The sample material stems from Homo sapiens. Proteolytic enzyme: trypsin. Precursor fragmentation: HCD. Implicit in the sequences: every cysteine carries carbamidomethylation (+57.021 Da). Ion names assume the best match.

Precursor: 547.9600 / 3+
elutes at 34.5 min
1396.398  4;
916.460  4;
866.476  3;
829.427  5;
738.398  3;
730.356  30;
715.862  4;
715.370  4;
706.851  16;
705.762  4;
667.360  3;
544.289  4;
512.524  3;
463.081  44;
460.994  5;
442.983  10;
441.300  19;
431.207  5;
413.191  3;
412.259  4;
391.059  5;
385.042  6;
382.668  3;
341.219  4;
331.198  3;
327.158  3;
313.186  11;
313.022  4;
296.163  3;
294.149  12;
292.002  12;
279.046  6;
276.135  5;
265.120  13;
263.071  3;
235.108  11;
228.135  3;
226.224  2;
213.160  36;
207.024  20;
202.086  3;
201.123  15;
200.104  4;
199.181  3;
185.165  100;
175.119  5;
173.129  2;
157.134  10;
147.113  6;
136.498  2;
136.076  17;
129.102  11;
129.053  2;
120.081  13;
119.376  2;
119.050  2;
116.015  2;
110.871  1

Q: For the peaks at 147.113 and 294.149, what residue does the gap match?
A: The gap comes to 147.036. The residue that fits is methionine (M) with oxidation, residue mass 147.035.

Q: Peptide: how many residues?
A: The peptide has 15 residues.

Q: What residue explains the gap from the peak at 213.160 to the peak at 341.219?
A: For a gap of 128.059, the match is glutamine (Q), with residue mass 128.059.

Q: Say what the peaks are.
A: 147.11: y1, 294.15: y2, 431.21: y3, 544.29: y4, 730.36: y6, 829.43: y7, 916.46: y8, 213.16: b2, 341.22: b3, 412.26: b4, 129.10: y1-H2O, 706.85: y13-NH3++, 185.17: a2, 173.13: int(LS-CO), 200.10: int(QA), 201.12: int(LS), 228.14: int(VQ), 313.19: int(QAL)

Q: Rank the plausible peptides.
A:
1. IVQALSNSVGEIHM[+15.9949]K - almost certain